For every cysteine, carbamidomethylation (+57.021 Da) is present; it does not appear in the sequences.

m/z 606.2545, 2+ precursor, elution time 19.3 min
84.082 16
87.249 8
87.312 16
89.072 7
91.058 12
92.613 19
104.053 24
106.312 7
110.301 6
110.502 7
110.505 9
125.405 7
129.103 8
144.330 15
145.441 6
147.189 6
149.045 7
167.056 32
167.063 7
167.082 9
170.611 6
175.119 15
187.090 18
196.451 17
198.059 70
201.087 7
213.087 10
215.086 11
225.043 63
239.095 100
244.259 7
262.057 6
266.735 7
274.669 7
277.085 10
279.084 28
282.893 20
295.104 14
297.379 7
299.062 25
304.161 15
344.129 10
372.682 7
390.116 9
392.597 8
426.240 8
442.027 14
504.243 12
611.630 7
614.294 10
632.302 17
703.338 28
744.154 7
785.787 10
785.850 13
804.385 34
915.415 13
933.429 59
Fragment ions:
175.119: y1 +R
304.161: y2 +E
504.243: y4 +AE
632.302: y5 +Q
703.338: y6 +A
804.385: y7 +T
933.429: y8 +E
279.084: b2 +MM[Oxidation]
614.294: y5-H2O
915.415: y8-H2O
215.086: b2-CH4SO
344.129: b3-CH4SO
390.116: b3-H2O
104.053: M immonium
Rank 1: MM[Oxidation]ETAQAEER, 80%; alternatively M[Oxidation]METAQAEER, 20%
These differ only in where the modification sits.
Protein: Ras-related protein Rab-21 (RAB21, A0A671WAL2)
Position in protein: 176-185
Protein's organism: Sparus aurata

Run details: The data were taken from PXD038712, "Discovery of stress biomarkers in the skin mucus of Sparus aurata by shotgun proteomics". The biological source of the sample is Sparus aurata. Experimental condition: material: skin mucus; treatment: repeated net-handling. Protease for the digest: trypsin. The measurements were made on Q Exactive.